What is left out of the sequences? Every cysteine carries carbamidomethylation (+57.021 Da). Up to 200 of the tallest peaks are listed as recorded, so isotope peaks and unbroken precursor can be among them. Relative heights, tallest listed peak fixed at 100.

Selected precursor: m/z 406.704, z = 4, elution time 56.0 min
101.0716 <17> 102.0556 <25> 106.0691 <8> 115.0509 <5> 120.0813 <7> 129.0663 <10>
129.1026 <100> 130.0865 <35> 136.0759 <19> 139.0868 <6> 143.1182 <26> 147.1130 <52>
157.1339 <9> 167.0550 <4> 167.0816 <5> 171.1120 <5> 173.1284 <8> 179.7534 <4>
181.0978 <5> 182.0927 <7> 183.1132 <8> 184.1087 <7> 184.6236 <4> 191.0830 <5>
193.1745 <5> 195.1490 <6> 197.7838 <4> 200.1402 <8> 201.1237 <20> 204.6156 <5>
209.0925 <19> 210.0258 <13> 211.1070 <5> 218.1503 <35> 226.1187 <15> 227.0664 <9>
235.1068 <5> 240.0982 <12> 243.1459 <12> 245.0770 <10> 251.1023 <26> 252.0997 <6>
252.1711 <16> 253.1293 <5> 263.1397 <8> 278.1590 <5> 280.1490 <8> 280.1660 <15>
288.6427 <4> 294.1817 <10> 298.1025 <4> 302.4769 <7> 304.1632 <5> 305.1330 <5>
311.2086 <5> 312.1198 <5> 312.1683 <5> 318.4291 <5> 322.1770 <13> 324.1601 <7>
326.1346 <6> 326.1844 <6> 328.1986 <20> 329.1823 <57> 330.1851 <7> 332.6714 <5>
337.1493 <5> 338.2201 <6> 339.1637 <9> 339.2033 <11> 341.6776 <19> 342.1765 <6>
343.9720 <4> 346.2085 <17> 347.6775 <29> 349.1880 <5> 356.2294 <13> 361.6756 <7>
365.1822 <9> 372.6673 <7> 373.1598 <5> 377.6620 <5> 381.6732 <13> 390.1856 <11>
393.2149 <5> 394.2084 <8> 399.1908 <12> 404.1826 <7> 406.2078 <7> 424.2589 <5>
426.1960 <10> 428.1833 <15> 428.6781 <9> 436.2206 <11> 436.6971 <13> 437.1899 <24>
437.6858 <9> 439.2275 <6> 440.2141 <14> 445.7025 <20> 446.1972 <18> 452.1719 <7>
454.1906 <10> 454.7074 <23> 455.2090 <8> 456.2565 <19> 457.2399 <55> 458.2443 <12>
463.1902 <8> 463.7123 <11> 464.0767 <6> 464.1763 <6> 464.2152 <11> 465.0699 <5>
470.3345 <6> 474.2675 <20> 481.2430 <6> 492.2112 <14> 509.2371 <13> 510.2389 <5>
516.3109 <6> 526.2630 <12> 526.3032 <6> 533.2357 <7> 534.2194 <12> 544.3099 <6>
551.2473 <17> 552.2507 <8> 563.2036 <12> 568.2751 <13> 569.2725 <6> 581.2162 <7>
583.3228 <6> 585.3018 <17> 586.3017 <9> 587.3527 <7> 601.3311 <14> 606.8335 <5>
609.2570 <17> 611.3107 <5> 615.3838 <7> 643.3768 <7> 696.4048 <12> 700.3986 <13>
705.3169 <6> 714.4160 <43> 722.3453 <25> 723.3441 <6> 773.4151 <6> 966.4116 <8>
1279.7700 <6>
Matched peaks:
y1 +K	147.1130
y2 +A	218.1503
y3 +Q	346.2085
y4 +Q	474.2675
y5 +L	587.3527
y5²⁺	294.1817
y7 +DA	773.4151
b2 +NK	243.1459
b3 +L	356.2294
b5 +ND(al)	609.2570
b5²⁺	305.1330
b6 +L	722.3453
b6²⁺	361.6756
b7²⁺ +E	426.1960
b8 +D	966.4116
y1-H2O	129.1026
y1-NH3	130.0865
y2-H2O	200.1402
y2-NH3	201.1237
y3-H2O	328.1986
y3-NH3	329.1823
y4-H2O	456.2565
y4-NH3	457.2399
b2-NH3	226.1187
b3-H2O	338.2201
b3-NH3	339.2033
b6-NH3	705.3169
Imm-Q	101.0716
Imm-E	102.0556
y3-NH3+i	330.1851
y4-NH3+i	458.2443
b6+i	723.3441
Likeliest peptide: NKLNDLEDALQQAK with an aluminium ion in place of three protons (+23.958 Da); the site is not settled
Chance of being right: 90%
Source protein: Keratin, type II cytoskeletal 1 (KRT1, P04264) | Protein's organism: Homo sapiens | Precursor neutral mass: 1622.787 Da

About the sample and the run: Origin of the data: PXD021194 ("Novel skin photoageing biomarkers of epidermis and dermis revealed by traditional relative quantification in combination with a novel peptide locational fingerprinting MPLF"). Sampled organism(s): Homo sapiens. Digested with trypsin. Fragmentation was carried out by HCD, with Q Exactive as the instrument.